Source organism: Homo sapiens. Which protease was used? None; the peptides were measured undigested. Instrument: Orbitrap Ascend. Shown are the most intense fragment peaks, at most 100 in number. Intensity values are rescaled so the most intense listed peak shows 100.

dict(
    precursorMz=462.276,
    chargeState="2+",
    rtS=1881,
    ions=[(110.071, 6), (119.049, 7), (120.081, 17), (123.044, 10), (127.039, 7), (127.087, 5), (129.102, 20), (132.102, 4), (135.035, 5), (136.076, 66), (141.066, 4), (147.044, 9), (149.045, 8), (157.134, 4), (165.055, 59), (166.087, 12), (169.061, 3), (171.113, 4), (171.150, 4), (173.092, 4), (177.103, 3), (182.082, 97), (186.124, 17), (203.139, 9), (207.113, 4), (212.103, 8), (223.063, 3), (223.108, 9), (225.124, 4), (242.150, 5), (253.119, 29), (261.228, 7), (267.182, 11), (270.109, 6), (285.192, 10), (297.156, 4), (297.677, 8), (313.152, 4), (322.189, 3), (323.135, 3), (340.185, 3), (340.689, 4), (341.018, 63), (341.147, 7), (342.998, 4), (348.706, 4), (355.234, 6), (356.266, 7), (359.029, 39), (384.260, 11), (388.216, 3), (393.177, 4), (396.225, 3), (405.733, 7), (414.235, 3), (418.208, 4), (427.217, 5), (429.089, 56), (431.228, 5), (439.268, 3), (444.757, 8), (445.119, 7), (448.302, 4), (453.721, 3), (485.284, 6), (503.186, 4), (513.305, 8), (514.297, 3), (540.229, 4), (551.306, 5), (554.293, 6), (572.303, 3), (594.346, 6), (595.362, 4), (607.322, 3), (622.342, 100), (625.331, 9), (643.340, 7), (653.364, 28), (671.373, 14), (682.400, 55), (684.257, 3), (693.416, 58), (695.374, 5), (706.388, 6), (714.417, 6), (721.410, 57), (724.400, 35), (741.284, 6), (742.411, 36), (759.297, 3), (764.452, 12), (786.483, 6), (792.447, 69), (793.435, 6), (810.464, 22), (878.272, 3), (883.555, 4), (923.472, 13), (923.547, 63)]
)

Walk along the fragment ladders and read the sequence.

Precursor at m/z 462.276 and 2+, hence neutral mass 922.537 Da.

Starting from water plus a proton (19.018), the y series reads from the C-terminus:
y1 132.102: +113.084 = L/I
y2 203.139: +71.037 = A
y4 439.268: +236.129 = a gap consistent with H + V
y5 595.362: +156.094 = R
y6 682.400: +87.038 = S
y7 810.464: +128.064 = Q
Mass difference, last y ion to MH+: 113.08 = L/I

From a start of one proton (1.007), the b ions read from the N-terminal end:
b2 242.150: +241.143 = a gap consistent with L/I + Q
b4 485.284: +243.134 = a gap consistent with D + K, or R + S
b5 622.342: +137.058 = H
b6 721.410: +99.068 = V
b7 792.447: +71.037 = A
Between the last b ion and the whole peptide (MH+ - H2O): 113.09 = L/I

Matched peptide: LQSRHVAL. Calculated mass: 922.535 Da. Note that the steps do not separate L from I.

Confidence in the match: high, 99%
Identified fragments:
y1+	132.102
y2+	203.139
y4+	439.268
y5+	595.362
y6+	682.400
y7+	810.464
y7++	405.733
b2+	242.150
b4+	485.284
b5+	622.342
b6+	721.410
b7+	792.447
y7-NH3+	793.435
b2-NH3+	225.124
b7-NH3++	388.216
a5+	594.346
a6+	693.416
a7+	764.452
precursor+	923.547
H immonium	110.071
Likely also present: GKVVEGTAY/2 at m/z 462.25, with y1+ 182.082, b2+ 186.124, y2+ 253.119, b3+ 285.192, b4+ 384.260, b5+ 513.305, y5+ 540.229, b7+ 671.373, b8+ 742.411